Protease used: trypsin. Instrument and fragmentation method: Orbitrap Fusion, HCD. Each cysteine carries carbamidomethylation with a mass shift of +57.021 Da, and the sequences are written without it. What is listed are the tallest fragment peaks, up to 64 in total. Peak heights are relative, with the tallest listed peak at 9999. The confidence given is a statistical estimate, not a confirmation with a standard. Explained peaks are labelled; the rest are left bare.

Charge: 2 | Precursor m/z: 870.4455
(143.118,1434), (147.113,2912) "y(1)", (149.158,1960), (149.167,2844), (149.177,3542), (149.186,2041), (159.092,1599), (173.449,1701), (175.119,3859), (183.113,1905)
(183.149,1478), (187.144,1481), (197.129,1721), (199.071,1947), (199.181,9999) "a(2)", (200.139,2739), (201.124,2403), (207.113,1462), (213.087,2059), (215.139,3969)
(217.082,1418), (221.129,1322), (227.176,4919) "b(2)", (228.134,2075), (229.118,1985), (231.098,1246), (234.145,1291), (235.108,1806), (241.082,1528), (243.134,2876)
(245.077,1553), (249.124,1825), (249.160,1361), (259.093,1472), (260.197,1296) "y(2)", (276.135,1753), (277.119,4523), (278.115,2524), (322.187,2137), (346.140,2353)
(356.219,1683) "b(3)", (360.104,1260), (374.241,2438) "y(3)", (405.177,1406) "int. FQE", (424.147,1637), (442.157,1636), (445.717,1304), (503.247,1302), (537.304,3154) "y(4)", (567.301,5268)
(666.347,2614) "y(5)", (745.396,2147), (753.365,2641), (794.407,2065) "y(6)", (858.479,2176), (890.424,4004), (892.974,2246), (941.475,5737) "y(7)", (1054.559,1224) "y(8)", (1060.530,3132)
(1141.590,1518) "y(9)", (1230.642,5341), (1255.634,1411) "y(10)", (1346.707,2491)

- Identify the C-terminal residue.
  The residue is lysine (K).

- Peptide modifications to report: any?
  Modifications to report: none.

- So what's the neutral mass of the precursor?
  First m/z − 1.00728, then × 2: 1738.876 Da.

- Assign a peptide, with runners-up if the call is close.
  IIEENSIFQEYNIK (99%)
Looks chimeric with: ESFEIADDEVEIGLGIHGEPGTHR, 3+, precursor 869.74. Ions: y(1) 175.119, b(2) 217.082, y(5) 567.301, y(7) 753.365, y(8) 890.424, y(10) 1060.530, y(12) 1230.642